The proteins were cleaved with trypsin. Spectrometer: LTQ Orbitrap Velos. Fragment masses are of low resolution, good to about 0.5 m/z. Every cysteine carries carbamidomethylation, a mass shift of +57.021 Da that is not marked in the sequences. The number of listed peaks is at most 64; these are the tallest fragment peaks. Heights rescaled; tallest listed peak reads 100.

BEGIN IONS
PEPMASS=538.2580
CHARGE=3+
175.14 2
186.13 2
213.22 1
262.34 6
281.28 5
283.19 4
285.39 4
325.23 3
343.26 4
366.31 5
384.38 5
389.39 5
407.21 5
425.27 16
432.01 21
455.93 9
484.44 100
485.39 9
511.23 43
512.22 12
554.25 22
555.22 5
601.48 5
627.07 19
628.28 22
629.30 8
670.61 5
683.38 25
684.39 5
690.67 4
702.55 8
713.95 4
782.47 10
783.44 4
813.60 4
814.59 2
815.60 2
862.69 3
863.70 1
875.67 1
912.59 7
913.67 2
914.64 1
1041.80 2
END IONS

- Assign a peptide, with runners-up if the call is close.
  EGSSWVGEVEKYSR
Confidence in the match: very strong, 99%

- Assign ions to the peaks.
  175.14,y1
262.34,y2
425.27,y3
455.93,y7++
484.44,y8++
627.07,y10++
670.61,y11++
713.95,y12++
407.21,y3-H2O
628.28,b6-H2O
629.30,b6-H2O M+1

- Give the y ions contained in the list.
  y1, y2, y3, y7, y8, y10, y11 and y12.

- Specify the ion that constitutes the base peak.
  For m/z 484.44, the assignment is y8++: the last 8 residues (GEVEKYSR), charge 2+.

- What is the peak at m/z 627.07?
  Ion y10++ is the peak at m/z 627.07: the last 10 residues (WVGEVEKYSR), charge 2+.

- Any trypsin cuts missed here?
  1 missed, following K11.